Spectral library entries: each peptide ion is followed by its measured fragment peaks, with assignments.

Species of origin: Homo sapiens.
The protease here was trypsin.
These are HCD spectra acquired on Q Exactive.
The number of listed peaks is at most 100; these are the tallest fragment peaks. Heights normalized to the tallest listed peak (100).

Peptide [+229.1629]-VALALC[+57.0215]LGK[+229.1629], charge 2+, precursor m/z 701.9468
120.081/8.8 | 133.043/1.9 [immonium C(cam)] | 136.076/1.6 | 157.133/2.2 [AL-CO internal] | 158.092/1.8 | 167.093/2.4 | 169.134/10.2 | 173.129/1.6
173.150/4.5 | 175.119/11.1 | 175.156/2.0 | 176.160/4.8 | 179.093/3.7 | 185.128/3.6 [AL internal] | 186.153/3.8 | 188.160/7.5
197.129/9.7 | 201.123/2.5 | 229.166/3.2 | 230.170/100.0 [tag ion] | 246.127/1.6 [LC[+57.0215]-CO internal] | 248.181/26.5 | 256.165/3.7 [ALA internal] | 257.160/2.6
274.122/1.8 [LC[+57.0215] internal] | 282.181/2.6 | 296.197/5.1 | 300.192/1.9 | 301.244/28.1 [a1] | 328.236/1.9 | 328.255/2.5 | 329.239/41.9 [b1]
343.254/1.6 | 345.159/2.2 [ALC[+57.0215] internal] | 349.244/2.9 | 369.250/1.6 [ALAL internal] | 372.281/6.9 [a2] | 376.276/19.4 [y1] | 377.239/5.0 | 379.234/4.5
397.245/3.2 | 399.273/1.6 | 400.276/49.3 [b2] | 430.285/1.6 | 433.297/29.2 [y2] | 474.303/4.3 | 478.303/2.4 | 485.365/7.6 [a3]
496.314/2.3 | 513.360/36.7 [b3] | 524.307/2.8 | 529.282/1.8 | 543.370/1.9 | 546.382/19.3 [y3] | 556.403/3.8 [a4] | 573.373/9.7
581.328/3.9 | 584.397/43.5 [b4] | 640.368/2.8 | 650.350/2.4 | 655.364/1.7 | 668.361/9.4 | 669.487/2.6 [a5] | 671.370/1.6
672.447/3.5 | 689.387/1.5 [y4-NH3] | 697.482/18.7 [b5] | 706.412/25.8 [y4] | 718.371/1.6 | 734.406/2.8 | 734.908/3.5 | 748.407/2.4
753.451/2.3 | 766.504/4.8 | 769.494/19.8 | 777.929/1.5 | 781.446/5.3 | 783.922/3.2 | 813.440/1.5 | 813.944/1.7
819.497/19.7 [y5] | 827.438/4.0 | 829.520/5.7 [a6] | 841.949/2.1 | 846.945/1.6 | 855.949/6.7 | 857.514/14.3 [b6] | 879.589/1.9
890.534/22.7 [y6] | 955.597/2.1 | 970.598/5.0 [b7] | 993.522/3.0 | 1003.618/12.0 [y7] | 1027.617/2.7 [b8] | 1045.632/2.5 | 1074.655/22.0 [y8]
1173.724/5.7 | 1244.760/7.6 | 1245.760/21.3 | 1248.768/14.8
Match probability: 99%

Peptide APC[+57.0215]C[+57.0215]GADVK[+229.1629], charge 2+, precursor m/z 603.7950
133.043/30.7 [immonium C(cam)] | 139.050/1.8 | 141.102/28.5 [a2] | 151.687/1.8 | 157.655/2.0 | 161.038/2.6 | 167.082/3.5 | 169.097/17.5 [b2]
173.149/2.2 | 178.065/27.7 | 181.049/1.8 | 213.033/2.4 | 213.510/1.9 | 218.058/3.3 [C[+57.0215]G internal] | 220.108/4.5 | 224.176/2.0
230.096/30.5 [PC[+57.0215]-CO internal] | 230.170/37.2 [tag ion] | 232.429/2.1 | 248.181/12.9 | 258.090/33.9 [PC[+57.0215] internal] | 262.020/2.2 | 270.054/2.7 | 274.134/2.2
275.117/3.0 | 287.081/4.5 | 289.096/10.1 [C[+57.0215]GA internal] | 293.074/6.0 [C[+57.0215]C[+57.0215]-CO internal] | 294.241/2.1 | 301.134/2.4 [a3] | 311.118/4.9 [b3-H2O] | 317.221/2.8
321.068/5.3 [C[+57.0215]C[+57.0215] internal] | 327.112/10.2 | 329.128/24.5 [b3] | 330.270/2.9 | 376.276/85.4 [y1] | 378.090/9.6 [C[+57.0215]C[+57.0215]G internal] | 386.998/2.3 | 390.127/5.7
404.124/4.7 [C[+57.0215]GAD internal] | 418.121/5.7 [PC[+57.0215]C[+57.0215] internal] | 474.342/4.3 | 475.344/100.0 [y2] | 527.993/3.2 | 546.179/3.5 [b5] | 564.154/3.2 | 568.275/16.9 [y8++]
572.293/3.0 | 572.358/3.1 [y3-H2O] | 590.371/41.4 [y3] | 619.415/2.7 | 623.782/2.6 | 661.207/10.8 [PC[+57.0215]C[+57.0215]GAD internal] | 661.409/21.7 [y4] | 718.429/79.4 [y5]
861.431/5.7 [y6-NH3] | 878.460/53.6 [y6] | 913.527/3.1 | 1021.457/3.5 [y7-NH3] | 1038.488/35.9 [y7] | 1107.306/3.1
Match probability: 99%

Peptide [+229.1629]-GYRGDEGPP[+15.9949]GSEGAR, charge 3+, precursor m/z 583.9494
121.333/2.0 | 133.169/2.2 | 136.076/3.8 [immonium Y] | 138.055/2.5 | 143.081/4.3 [P[+15.9949]G-CO internal] | 144.750/2.3 | 146.228/2.6 | 149.973/2.3
155.082/3.3 [GP internal] | 158.093/26.9 [y1-NH3] | 165.216/2.5 | 169.798/2.8 | 171.076/6.0 [P[+15.9949]G internal] | 175.119/51.6 [y1] | 197.753/2.7 | 229.129/5.5 [y2-NH3]
230.170/22.6 [tag ion] | 235.119/8.4 | 248.181/7.3 | 262.648/3.2 | 284.088/4.0 | 286.151/5.5 [y3-NH3] | 303.178/39.3 [y3] | 345.165/7.7 [y7++]
353.714/37.4 | 360.184/5.6 | 381.191/5.3 [b5-NH3++] | 389.706/100.0 [b5++] | 393.690/15.6 [y8++] | 431.845/3.3 | 440.230/15.3 | 450.255/8.1 [b2]
454.228/31.4 [b6++] | 468.742/5.0 | 482.738/22.1 [b7++] | 531.264/18.5 [b8++] | 541.609/4.8 | 576.274/21.3 [y6] | 587.110/4.2 | 587.791/4.2 [b9++]
589.330/15.1 [b3-NH3] | 616.299/16.3 [b10++] | 623.290/5.4 | 645.817/21.2 | 646.354/7.3 [b4-NH3] | 650.809/4.6 | 651.311/6.7 | 659.816/17.8 [b11++]
672.295/6.0 [y7-NH3] | 689.322/97.1 [y7] | 710.338/6.6 | 710.841/7.4 | 724.336/26.5 [b12++] | 727.408/4.6 | 729.847/3.8 | 738.851/4.7
752.849/27.4 [b13++] | 761.381/37.3 [b5-NH3] | 778.407/5.5 [b5] | 786.374/25.8 [y8] | 787.364/17.8 | 789.352/15.9 | 796.353/5.5 | 796.857/24.6
797.862/35.3 | 807.987/4.7 | 830.299/4.9 | 843.396/34.8 [y9] | 862.422/4.7 | 890.422/17.2 [b6-NH3] | 947.440/31.5 [b7-NH3] | 954.424/6.4 [y10-H2O]
972.439/29.0 [y10] | 1020.844/4.9 | 1144.490/8.0 [y12] | 1591.956/4.9
Match probability: 90%